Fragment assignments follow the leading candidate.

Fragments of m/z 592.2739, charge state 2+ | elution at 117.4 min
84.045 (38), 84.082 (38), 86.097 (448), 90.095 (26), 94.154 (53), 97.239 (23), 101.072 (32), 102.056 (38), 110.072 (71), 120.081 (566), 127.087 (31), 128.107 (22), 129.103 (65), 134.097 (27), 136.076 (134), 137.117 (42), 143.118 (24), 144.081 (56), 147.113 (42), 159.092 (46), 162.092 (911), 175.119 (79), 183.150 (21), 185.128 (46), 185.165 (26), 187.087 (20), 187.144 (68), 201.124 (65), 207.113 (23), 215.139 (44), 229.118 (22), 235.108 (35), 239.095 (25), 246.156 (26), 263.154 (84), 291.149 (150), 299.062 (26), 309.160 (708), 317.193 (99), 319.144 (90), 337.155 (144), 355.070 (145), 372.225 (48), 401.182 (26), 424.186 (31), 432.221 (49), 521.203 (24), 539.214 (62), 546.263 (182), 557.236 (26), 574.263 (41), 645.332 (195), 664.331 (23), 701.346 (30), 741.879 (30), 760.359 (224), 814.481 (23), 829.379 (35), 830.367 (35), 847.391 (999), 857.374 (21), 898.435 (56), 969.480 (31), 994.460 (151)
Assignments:
m/z 847.391: y8
m/z 162.092: a1
m/z 309.160: a2
m/z 120.081: Imm-F
m/z 760.359: y7
m/z 645.332: y6
m/z 546.263: y5
m/z 994.460: y9
m/z 337.155: b2
m/z 317.193: y3
m/z 319.144: b2-18
m/z 175.119: y1
m/z 539.214: b4
m/z 432.221: y4
m/z 830.367: y8-17
m/z 829.379: y8-18
m/z 235.108: int. FS
m/z 424.186: b3
m/z 246.156: y2
m/z 521.203: b4-18
m/z 207.113: int. FS-28
Candidate peptides:
- (+42.01)-FFSDVNDAAR (confidence 0.80)

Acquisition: Organism: Drosophila melanogaster. The sample: strain: S2R+; material: cells; silac mix: Hakai knockdown (heavy) vs lacZ control knockdown (light), forward. The enzyme used for digestion was trypsin. The instrument in this experiment was Q Exactive Plus; ions were fragmented by HCD.